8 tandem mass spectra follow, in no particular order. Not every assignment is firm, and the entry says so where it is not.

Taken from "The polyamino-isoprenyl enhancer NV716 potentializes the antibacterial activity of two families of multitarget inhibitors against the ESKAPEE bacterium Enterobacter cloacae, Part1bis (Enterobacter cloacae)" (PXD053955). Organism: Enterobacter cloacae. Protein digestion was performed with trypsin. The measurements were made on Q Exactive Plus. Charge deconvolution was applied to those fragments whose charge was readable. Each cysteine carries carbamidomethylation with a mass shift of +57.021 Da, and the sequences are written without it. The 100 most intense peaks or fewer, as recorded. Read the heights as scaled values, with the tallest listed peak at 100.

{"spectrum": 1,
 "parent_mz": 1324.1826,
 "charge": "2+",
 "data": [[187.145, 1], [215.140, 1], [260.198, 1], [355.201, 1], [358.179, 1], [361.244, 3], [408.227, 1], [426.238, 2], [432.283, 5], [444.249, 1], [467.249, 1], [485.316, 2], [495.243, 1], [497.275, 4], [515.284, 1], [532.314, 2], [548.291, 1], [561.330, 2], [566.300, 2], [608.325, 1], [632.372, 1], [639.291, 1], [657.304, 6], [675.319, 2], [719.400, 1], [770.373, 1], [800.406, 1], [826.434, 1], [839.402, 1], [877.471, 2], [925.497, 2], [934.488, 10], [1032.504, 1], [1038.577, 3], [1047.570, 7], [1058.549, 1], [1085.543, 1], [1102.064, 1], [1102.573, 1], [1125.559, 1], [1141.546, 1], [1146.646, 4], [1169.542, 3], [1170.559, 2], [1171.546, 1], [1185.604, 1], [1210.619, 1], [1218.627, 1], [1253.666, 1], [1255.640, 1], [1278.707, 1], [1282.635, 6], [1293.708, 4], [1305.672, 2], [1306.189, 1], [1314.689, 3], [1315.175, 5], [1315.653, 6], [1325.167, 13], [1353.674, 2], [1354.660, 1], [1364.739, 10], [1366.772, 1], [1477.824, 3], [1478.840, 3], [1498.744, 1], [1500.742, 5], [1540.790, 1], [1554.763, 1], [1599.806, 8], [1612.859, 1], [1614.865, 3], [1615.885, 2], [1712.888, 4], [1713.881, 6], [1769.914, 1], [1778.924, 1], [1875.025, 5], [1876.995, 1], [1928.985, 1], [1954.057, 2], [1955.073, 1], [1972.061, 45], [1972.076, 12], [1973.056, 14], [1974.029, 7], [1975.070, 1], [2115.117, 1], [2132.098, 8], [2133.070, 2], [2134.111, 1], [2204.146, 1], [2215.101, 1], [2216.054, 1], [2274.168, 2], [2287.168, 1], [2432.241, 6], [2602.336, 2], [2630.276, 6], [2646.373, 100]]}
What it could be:
  TLGTAACPPYHIAFVIGGTSAEATLK with an M+1 precursor [99%]
Molecular formula: C119H188N30O36S
Bonds covered: 20 of 25
Stretches of unproven order: T1-L2, G3-T4, P9-Y10, G18-T19, L25-K26
Fragment annotation:
a2: 187.145
b2: 215.140
y2: 260.198
b4-H2O: 355.201
int PPY: 358.179
y3: 361.244
b5-H2O: 426.238
y4: 432.283
b5: 444.249
b6-H2O: 497.275
b6: 515.284
y5: 561.330
int PPYHI: 608.325
y6: 632.372
b7-H2O: 657.304
b7: 675.319
y7: 719.400
b15 2+: 800.406
y9: 877.471
y10: 934.488
b10: 1032.504
y11: 1047.570
y21 2+: 1102.064
y21 2+ isotope: 1102.573
a11: 1141.546
y12: 1146.646
b11: 1169.542
b12: 1282.635
y13: 1293.708
p-H2O 2+: 1314.689
p-NH3 2+: 1315.175
b13: 1353.674
y14: 1364.739
y15: 1477.824
b14: 1500.742
b15: 1599.806
y16: 1614.865
b16: 1712.888
b16 isotope: 1713.881
b17: 1769.914
y18: 1875.025
y19-H2O: 1954.057
y19-H2O isotope: 1955.073
y19: 1972.061
y19 isotope: 1973.056
y20: 2132.098
b22: 2215.101
y22: 2274.168
y24: 2432.241
p: 2646.373

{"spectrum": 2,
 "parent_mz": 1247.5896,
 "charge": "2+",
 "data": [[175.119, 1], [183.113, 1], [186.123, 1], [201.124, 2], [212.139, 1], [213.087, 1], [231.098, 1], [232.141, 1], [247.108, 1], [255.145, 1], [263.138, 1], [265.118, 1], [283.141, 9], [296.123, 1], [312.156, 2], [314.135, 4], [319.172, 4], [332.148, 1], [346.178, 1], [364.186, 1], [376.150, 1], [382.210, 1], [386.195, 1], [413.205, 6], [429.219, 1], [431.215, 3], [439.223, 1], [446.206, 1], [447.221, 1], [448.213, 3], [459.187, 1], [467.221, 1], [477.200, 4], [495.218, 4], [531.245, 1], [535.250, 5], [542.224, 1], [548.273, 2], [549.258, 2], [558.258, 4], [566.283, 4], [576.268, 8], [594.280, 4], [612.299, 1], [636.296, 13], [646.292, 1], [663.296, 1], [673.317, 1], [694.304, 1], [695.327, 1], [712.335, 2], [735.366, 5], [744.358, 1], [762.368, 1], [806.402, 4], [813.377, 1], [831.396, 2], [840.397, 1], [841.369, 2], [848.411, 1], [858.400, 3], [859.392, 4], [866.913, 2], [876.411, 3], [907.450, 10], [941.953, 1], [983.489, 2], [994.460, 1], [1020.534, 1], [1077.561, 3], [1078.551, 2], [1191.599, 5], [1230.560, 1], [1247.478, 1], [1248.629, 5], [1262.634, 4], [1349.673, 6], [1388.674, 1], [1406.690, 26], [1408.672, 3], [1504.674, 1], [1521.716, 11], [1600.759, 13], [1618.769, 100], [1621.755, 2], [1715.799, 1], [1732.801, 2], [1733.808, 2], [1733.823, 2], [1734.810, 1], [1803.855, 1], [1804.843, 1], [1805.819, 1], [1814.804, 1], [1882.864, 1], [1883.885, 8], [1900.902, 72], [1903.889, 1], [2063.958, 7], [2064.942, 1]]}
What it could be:
  VTETYPANPN(deam)GSANGITAVTSESGR [99%]
Molecular formula: C103H164N30O42
Bonds covered: 22 of 24
Taxon: Enterobacter cloacae
Stretches of unproven order: V1-T2, E3-T4
Fragment annotation:
y1: 175.119
b2-H2O: 183.113
b2: 201.124
int PN(deam): 213.087
int TE: 231.098
y2: 232.141
int TY-H2O: 247.108
int TY: 265.118
int PAN: 283.141
b3-H2O: 312.156
int TET-H2O: 314.135
y3: 319.172
int TET: 332.148
b4-H2O: 413.205
b4: 431.215
int YPAN: 446.206
y4: 448.213
int PANPN(deam): 495.218
y5: 535.250
int PN(deam)GSAN: 542.224
a5: 566.283
b5-H2O: 576.268
b5: 594.280
y6: 636.296
b6-H2O: 673.317
y7: 735.366
b7-H2O: 744.358
b7: 762.368
y8: 806.402
b8-H2O: 858.400
b8-NH3: 859.392
y18 2+: 866.913
b8: 876.411
y9: 907.450
y20-H2O 2+: 941.953
y10: 1020.534
y11: 1077.561
y12: 1191.599
y13: 1262.634
y14: 1349.673
y15-H2O: 1388.674
y15: 1406.690
y16-NH3: 1504.674
y16: 1521.716
y17-H2O: 1600.759
y17: 1618.769
y18-NH3: 1715.799
y18: 1732.801
y18 isotope: 1733.808
y18 2nd isotope: 1734.810
y19: 1803.855
y19 isotope: 1804.843
y20-NH3: 1883.885
y20: 1900.902
y21: 2063.958

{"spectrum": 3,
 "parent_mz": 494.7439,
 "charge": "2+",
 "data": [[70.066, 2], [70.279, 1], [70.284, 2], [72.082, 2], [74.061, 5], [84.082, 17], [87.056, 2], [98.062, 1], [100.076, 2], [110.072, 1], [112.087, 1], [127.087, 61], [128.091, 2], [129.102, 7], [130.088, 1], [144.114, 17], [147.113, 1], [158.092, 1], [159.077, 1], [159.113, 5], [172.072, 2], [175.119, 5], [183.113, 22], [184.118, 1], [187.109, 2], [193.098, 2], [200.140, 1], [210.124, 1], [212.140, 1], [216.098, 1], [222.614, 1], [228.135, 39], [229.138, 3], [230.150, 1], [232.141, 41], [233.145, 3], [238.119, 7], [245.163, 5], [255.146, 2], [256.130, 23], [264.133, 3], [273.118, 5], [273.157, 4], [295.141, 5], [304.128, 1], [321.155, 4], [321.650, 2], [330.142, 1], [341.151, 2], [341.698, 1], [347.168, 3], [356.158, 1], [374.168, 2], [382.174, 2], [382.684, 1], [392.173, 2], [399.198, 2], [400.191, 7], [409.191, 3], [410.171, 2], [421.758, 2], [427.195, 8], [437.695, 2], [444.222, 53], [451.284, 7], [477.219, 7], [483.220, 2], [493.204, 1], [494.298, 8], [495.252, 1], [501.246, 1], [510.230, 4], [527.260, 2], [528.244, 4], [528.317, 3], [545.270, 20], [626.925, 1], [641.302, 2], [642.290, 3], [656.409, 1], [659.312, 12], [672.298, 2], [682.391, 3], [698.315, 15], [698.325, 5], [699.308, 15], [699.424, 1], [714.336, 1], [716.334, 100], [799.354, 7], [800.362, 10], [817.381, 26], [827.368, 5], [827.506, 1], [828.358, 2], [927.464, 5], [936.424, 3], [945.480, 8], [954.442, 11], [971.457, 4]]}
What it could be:
  K(carb)TGNTPDGR [90%]
Molecular formula: C38H65N15O16
Bonds covered: 8 of 8
Stretches of unproven order: none
Fragment annotation:
immonium P: 70.066
immonium T: 74.061
immonium N: 87.056
immonium R-NH3: 112.087
a1: 144.114
y1-NH3: 158.092
int TG: 159.077
int GN: 172.072
y1: 175.119
int NT: 216.098
b4 2+: 222.614
y2: 232.141
y2 isotope: 233.145
a2: 245.163
b2-H2O: 255.146
b2-NH3: 256.130
b5-H2O 2+: 264.133
int TGN: 273.118
b2: 273.157
y6-H2O 2+: 321.155
y6-NH3 2+: 321.650
y3-NH3: 330.142
y3: 347.168
int TGNT: 374.168
y8-H2O 2+: 400.191
y8 2+: 409.191
b4-NH3: 427.195
b4: 444.222
b5-H2O: 527.260
b5-NH3: 528.244
b5: 545.270
y6-H2O: 641.302
y6-NH3: 642.290
y6: 659.312
y7-H2O: 698.325
y7-NH3: 699.308
y7: 716.334
y8-NH3: 800.362
y8: 817.381

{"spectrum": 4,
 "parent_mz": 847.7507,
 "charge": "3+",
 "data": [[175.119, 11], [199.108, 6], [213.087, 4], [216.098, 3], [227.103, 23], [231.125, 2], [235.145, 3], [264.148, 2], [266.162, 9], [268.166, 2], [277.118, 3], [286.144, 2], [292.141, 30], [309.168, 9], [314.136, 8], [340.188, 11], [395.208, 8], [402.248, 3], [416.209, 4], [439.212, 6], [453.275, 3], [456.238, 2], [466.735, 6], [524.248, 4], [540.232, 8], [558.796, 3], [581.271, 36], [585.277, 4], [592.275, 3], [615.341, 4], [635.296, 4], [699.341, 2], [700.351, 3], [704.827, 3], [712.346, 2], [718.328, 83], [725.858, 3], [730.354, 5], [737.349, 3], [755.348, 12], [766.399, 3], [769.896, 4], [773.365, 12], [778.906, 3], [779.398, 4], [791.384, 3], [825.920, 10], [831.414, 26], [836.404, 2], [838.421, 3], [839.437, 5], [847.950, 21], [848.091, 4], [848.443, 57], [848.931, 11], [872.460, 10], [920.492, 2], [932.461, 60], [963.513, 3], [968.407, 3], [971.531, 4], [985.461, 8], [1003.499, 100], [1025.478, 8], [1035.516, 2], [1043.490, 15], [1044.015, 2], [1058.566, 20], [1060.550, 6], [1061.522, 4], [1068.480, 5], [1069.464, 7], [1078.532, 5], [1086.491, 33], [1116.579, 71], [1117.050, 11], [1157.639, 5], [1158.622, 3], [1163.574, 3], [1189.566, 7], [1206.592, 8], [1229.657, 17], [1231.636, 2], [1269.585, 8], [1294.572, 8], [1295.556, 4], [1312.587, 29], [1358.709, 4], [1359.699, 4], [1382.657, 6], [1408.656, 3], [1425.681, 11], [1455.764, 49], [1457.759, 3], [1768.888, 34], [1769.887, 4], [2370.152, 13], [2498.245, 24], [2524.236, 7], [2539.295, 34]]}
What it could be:
  (carb)-KHFESTPDTPEIIATIHGEGYR [45%]
  K(carb)HFESTPDTPEIIATIHGEGYR [45%]
Positional isomers that this scan does not fully resolve.
Taxon: Enterobacter cloacae
Fragment annotation under the best match:
y1: 175.119
int TP: 199.108
int PD: 213.087
int PE: 227.103
int FE: 277.118
b2-NH3: 292.141
b2: 309.168
int TPD: 314.136
int PEI: 340.188
y3: 395.208
y7 2+: 416.209
b3-NH3: 439.212
int PEII: 453.275
b3: 456.238
y8 2+: 466.735
y4: 524.248
int PDTPE: 540.232
y10 2+: 558.796
y5: 581.271
b4: 585.277
b10 2+: 592.275
y11 2+: 615.341
b12-NH3 2+: 704.827
y6: 718.328
b6-H2O: 755.348
y14-H2O 2+: 769.896
b6: 773.365
y14 2+: 778.906
y7: 831.414
y8: 932.461
b8-NH3: 968.407
y9: 1003.499
b9-H2O: 1068.480
b9-NH3: 1069.464
b9: 1086.491
y10: 1116.579
y20 2+: 1117.050
y11: 1229.657
b11-H2O: 1294.572
b11-NH3: 1295.556
b11: 1312.587
y12: 1358.709
b12-NH3: 1408.656
b12: 1425.681
y13: 1455.764
y16: 1768.888
y16 isotope: 1769.887
y21: 2370.152

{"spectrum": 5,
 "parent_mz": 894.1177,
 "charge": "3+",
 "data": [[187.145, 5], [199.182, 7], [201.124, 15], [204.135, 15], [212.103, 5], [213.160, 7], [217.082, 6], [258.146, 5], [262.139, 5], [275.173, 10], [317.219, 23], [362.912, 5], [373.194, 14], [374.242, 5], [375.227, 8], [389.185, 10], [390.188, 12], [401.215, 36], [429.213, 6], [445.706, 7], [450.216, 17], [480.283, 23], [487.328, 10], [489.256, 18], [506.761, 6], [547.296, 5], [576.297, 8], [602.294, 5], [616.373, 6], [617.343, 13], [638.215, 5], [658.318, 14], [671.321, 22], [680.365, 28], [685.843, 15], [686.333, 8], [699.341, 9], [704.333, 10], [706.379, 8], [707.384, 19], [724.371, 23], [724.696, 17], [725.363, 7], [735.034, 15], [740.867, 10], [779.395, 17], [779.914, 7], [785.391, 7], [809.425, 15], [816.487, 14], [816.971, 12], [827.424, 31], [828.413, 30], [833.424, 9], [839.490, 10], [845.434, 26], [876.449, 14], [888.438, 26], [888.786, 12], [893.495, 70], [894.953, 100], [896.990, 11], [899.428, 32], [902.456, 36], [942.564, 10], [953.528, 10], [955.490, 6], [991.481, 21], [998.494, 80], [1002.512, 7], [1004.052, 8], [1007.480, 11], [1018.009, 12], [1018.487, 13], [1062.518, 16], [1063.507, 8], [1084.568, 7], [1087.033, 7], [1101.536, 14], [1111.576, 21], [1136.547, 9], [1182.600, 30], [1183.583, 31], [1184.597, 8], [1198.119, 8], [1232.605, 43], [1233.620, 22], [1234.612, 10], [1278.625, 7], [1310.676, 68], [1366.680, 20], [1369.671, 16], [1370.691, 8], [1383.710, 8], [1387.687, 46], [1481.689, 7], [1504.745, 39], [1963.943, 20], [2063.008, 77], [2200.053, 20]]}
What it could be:
  AADRDAVEAVLAQHGLADCVHYLGK with an M+1 precursor [99%]
Molecular formula: C115H183N35O37S
Bonds covered: 15 of 24
Taxon: Enterobacter cloacae
Stretches of unproven order: A1-V7, E8-A9, A12-Q13, G24-K25
Fragment annotation:
y2: 204.135
int VL: 213.160
y3: 317.219
b9 2+: 450.216
y4: 480.283
y5: 617.343
b7: 699.341
b14 2+: 724.371
b16 2+: 809.425
y7: 876.449
b9: 899.428
b18 2+: 902.456
y8: 991.481
b10: 998.494
y9: 1062.518
b11: 1111.576
y11: 1232.605
b13: 1310.676
y12: 1369.671
b15: 1504.745
b19: 1963.943
b20: 2063.008
b21: 2200.053

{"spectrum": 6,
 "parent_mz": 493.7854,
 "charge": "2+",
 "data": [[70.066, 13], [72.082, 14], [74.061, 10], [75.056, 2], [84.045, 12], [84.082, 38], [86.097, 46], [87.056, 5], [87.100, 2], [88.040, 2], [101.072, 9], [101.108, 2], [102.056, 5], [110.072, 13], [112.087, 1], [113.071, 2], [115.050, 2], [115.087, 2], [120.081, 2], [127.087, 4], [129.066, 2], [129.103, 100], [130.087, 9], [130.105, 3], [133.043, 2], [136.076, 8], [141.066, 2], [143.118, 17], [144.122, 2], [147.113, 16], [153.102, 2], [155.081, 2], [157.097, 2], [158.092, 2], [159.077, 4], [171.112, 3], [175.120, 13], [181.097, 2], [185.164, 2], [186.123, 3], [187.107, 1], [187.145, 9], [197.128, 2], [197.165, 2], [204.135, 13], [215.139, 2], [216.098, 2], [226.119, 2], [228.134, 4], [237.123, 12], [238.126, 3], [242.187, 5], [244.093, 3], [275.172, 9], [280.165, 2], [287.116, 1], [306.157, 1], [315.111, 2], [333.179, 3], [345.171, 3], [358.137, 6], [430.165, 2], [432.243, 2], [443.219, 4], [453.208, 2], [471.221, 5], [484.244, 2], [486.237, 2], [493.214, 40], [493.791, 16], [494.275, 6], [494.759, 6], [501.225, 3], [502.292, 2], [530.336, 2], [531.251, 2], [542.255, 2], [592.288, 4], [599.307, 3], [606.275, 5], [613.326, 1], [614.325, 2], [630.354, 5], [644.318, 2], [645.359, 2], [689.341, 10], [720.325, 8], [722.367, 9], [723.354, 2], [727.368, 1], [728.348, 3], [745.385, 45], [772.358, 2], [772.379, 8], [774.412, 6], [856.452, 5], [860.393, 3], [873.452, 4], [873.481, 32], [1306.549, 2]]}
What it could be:
  LKDQNIAGK [99%]
Molecular formula: C42H75N13O14
Bonds covered: 8 of 8
Termini: one end was not made by the enzyme
Stretches of unproven order: none
Fragment annotation:
immonium Q-NH3: 84.045
immonium K-NH3: 84.082
immonium L/I: 86.097
immonium N: 87.056
immonium L/I isotope: 87.100
immonium D: 88.040
immonium Q: 101.072
immonium K: 101.108
y1-H2O: 129.103
y1-NH3: 130.087
y1-H2O isotope: 130.105
y1: 147.113
y2-H2O: 186.123
y2-NH3: 187.107
y2: 204.135
b2: 242.187
y3: 275.172
int DQN: 358.137
int DQNI: 471.221
y5: 502.292
b5: 599.307
y6-NH3: 613.326
y6: 630.354
y7-H2O: 727.368
y7-NH3: 728.348
y7: 745.385
y8-NH3: 856.452
y8: 873.481

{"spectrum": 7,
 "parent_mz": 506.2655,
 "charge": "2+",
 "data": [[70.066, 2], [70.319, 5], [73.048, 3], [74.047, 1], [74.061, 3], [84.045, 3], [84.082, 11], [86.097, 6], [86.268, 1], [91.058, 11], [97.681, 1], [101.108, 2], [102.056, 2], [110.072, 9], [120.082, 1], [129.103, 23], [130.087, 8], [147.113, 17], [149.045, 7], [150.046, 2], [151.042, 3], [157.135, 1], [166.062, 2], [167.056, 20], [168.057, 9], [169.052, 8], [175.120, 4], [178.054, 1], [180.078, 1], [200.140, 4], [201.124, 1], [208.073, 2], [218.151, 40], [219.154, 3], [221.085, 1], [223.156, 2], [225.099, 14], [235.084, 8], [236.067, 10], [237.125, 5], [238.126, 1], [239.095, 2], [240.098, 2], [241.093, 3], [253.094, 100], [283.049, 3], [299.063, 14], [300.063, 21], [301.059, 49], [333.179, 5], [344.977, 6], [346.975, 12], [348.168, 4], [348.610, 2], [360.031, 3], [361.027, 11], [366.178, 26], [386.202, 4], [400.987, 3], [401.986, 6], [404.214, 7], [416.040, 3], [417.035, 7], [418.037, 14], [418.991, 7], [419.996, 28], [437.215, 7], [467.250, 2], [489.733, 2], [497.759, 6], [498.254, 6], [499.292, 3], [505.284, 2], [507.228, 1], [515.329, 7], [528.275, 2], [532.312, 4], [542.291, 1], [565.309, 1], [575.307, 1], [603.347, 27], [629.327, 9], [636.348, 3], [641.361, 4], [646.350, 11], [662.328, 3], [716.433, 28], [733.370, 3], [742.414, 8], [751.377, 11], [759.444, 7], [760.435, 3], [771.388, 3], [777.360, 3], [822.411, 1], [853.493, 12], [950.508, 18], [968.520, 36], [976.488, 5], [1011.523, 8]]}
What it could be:
  DHIAK(carb)ADAK [90%]
Molecular formula: C42H70N14O15
Bonds covered: 7 of 8
Taxon: Enterobacter cloacae
Stretches of unproven order: D1-H2
Fragment annotation:
immonium K-NH3: 84.082
immonium L/I: 86.097
immonium K: 101.108
immonium H: 110.072
y1-H2O: 129.103
y1-NH3: 130.087
y1: 147.113
y2-H2O: 200.140
y2-NH3: 201.124
y2: 218.151
y2 isotope: 219.154
a2: 225.099
b2-H2O: 235.084
b2: 253.094
y3: 333.179
b3-H2O: 348.168
b3: 366.178
y4-H2O: 386.202
y4: 404.214
b4: 437.215
p-NH3 2+: 497.759
y6-NH3: 629.327
y6: 646.350
b6-NH3: 662.328
y7-NH3: 742.414
y7: 759.444
b7-NH3: 777.360
p: 1011.523

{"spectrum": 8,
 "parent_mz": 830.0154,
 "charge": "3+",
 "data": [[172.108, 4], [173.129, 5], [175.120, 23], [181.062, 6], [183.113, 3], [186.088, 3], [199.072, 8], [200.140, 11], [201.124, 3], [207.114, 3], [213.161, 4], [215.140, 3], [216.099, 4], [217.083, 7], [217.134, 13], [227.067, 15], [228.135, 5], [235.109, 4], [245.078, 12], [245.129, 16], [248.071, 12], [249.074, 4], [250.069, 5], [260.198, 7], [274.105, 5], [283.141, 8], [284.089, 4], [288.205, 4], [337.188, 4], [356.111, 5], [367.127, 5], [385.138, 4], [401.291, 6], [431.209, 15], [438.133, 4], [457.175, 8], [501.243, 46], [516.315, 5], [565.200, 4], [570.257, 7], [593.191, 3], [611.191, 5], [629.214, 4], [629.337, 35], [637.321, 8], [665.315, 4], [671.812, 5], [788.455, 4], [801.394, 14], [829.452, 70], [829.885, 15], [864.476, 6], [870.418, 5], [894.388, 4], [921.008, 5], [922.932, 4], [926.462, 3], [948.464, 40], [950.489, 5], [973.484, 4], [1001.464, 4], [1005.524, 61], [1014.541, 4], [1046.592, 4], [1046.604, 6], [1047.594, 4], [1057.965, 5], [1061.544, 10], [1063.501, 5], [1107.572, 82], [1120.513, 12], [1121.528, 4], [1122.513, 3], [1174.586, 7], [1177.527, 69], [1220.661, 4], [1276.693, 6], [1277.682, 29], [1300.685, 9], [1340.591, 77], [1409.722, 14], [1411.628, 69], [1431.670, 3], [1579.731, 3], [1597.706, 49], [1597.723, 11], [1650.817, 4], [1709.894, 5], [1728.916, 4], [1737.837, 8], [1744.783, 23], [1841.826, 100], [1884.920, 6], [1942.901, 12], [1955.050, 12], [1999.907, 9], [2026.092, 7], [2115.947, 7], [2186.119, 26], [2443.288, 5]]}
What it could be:
  EDEN(deam)GTPFWAYGGDFGDKPNDR [90%]
Molecular formula: C109H146N28O40
Bonds covered: 17 of 21
Taxon: Enterobacter cloacae
Stretches of unproven order: E1-D2, G16-D17, P19-D21
Fragment annotation:
y1: 175.120
int AY-CO: 207.114
a2: 217.083
int PF-CO: 217.134
b2-H2O: 227.067
int AY: 235.109
b2: 245.078
int PF: 245.129
int N(deam)GT: 274.105
b3-H2O: 356.111
int PFW: 431.209
y4: 501.243
b6-H2O: 629.214
y5: 629.337
int PFWAY: 665.315
y7: 801.394
y8: 948.464
y19 2+: 1057.965
y9: 1063.501
y10: 1120.513
y11: 1177.527
y12: 1340.591
y13: 1411.628
y14: 1597.706
y15: 1744.783
y16: 1841.826
y17: 1942.901
y18: 1999.907